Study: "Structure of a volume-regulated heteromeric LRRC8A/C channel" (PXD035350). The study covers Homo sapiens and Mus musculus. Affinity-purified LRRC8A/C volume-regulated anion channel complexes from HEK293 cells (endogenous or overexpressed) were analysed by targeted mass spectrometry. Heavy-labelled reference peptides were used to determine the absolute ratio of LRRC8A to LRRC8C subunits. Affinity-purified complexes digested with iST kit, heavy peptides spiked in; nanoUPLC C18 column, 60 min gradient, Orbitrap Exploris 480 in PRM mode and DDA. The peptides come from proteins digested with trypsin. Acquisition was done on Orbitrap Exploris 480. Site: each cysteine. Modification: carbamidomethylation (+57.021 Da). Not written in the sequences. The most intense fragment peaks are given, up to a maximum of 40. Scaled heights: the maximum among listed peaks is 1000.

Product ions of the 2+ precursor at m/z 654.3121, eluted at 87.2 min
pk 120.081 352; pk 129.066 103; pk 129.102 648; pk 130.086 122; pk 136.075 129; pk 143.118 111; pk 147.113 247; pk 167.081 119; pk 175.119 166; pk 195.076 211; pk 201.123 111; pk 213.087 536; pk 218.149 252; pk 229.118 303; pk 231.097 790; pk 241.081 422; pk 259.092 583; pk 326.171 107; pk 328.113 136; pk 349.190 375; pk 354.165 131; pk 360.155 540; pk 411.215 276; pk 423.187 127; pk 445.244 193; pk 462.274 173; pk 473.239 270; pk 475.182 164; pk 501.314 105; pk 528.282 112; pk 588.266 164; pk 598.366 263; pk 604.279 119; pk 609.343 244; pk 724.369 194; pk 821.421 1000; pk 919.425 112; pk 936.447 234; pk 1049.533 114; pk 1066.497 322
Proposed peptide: EELDPDFIMAK 99%
Modified residues: none
Precursor error: -1.4 ppm
Intensity explained: 82%
Observed mass: 1306.610 Da
Order not shown by the fragments: none
Peaks accounted for:
- y1, 147.113
- y2, 218.149
- y3, 349.190
- y4, 462.274
- y5, 609.343
- y6, 724.369
- y7, 821.421
- y7++, 411.215
- y8, 936.447
- y9, 1049.533
- b2, 259.092
- y1-H2O, 129.102
- y1-NH3, 130.086
- y2-NH3, 201.123
- y4-NH3, 445.244
- y8-NH3, 919.425
- b2-H2O, 241.081
- b3-H2O, 354.165
- a2, 231.097
- int. DP, 213.087
- int. LD, 229.118
- int. LDP, 326.171
- int. DPD, 328.113
- int. PDF, 360.155
- int. PDFI, 473.239
- int. DPDF, 475.182
- int. PDFIM, 604.279
- imm. F, 120.081